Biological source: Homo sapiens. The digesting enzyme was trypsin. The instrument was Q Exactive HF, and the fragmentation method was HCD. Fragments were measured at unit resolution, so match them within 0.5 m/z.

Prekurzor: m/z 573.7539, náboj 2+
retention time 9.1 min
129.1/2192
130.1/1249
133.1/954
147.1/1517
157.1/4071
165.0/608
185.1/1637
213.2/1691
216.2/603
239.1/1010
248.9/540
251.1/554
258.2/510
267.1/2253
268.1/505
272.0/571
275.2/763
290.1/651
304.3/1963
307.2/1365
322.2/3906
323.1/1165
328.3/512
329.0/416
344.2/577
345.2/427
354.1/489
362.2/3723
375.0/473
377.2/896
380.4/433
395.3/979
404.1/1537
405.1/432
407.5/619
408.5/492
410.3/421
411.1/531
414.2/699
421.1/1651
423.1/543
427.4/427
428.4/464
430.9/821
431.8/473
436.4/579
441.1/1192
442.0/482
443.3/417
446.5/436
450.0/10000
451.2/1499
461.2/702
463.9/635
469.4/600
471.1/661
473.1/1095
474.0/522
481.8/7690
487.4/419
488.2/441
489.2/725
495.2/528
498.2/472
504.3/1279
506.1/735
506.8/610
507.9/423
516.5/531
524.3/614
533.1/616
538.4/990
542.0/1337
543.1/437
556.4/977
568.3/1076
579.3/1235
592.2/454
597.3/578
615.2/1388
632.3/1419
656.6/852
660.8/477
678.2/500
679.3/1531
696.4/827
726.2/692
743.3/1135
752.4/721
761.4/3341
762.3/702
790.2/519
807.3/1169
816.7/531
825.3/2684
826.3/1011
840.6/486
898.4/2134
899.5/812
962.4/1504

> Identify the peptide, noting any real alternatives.
#1 AIHEQM(+15.99)NC(+57.02)K | high

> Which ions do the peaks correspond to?
147.1 -> y1; 307.2 -> y2; 421.1 -> y3; 568.3 -> y4; 696.4 -> y5; 825.3 -> y6; 962.4 -> y7; 481.8 -> y7(2+); 538.4 -> y8(2+); 185.1 -> b2; 322.2 -> b3; 451.2 -> b4; 579.3 -> b5; 129.1 -> y1-H2O; 807.3 -> y6-H2O; 304.3 -> b3-H2O; 157.1 -> a2; 826.3 -> y6+i

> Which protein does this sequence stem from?
RanBP-type and C3HC4-type zinc finger-containing protein 1 (RBCK1, Q9BYM8), residues 404 to 412.

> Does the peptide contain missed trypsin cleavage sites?
Zero.